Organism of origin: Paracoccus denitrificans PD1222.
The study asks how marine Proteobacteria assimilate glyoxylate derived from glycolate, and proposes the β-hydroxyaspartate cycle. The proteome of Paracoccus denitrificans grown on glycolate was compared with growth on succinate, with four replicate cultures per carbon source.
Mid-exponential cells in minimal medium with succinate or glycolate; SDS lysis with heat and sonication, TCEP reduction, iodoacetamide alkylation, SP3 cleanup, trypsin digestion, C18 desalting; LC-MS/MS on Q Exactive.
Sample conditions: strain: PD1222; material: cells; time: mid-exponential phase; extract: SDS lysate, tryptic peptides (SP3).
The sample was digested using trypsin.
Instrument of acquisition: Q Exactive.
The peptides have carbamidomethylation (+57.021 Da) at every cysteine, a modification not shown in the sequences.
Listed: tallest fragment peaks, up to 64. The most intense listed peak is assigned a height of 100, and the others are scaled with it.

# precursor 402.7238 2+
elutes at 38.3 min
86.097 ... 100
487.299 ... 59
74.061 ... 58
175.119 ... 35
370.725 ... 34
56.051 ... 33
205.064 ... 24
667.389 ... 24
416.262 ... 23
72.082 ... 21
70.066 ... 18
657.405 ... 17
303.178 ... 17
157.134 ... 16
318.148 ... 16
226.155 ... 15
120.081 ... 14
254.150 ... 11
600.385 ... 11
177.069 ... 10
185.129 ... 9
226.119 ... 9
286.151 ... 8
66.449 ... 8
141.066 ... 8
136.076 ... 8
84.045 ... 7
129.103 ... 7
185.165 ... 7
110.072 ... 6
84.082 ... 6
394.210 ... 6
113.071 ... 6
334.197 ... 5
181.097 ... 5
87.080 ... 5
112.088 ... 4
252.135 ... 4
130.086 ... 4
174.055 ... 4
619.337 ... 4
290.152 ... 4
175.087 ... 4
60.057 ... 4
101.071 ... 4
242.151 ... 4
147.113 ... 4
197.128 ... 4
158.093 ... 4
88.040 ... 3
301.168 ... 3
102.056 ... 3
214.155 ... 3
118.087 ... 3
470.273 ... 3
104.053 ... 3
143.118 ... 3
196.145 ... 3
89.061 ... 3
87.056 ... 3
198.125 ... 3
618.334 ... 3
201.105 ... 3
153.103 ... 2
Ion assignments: y1 at 175.119, y2 at 303.178, y3 at 416.262, y4 at 487.299, y5 at 600.385, y6 at 657.405, b2 at 205.064, b3 at 318.148, y1-17 at 158.093, y2-17 at 286.151, y4-17 at 470.273, b2-64 at 141.066, b3-64 at 254.150, a2 at 177.069, a3 at 290.152, precursor-64^2 at 370.725, precursor-17^2 at 394.210, internal LA-28 at 157.134, internal LA at 185.129, internal LQ-28 at 214.155, internal LQ at 242.151, imm Q-17 at 84.045, imm L/I at 86.097, imm Q at 101.071, imm M at 104.053, imm R-17 at 112.088
Best candidate: M(ox)GLALQR
Estimated confidence: firm, 99%
Other candidates: -
Modifications: oxidation on M1
Formula: C33H61N11O10S
Theoretical neutral mass: 803.4324 Da
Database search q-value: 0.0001
From protein: Elongation factor G (fusA, A1B023)
Residues: 439-445
Precursor neutral mass: 803.433 Da
Order taken from the database: none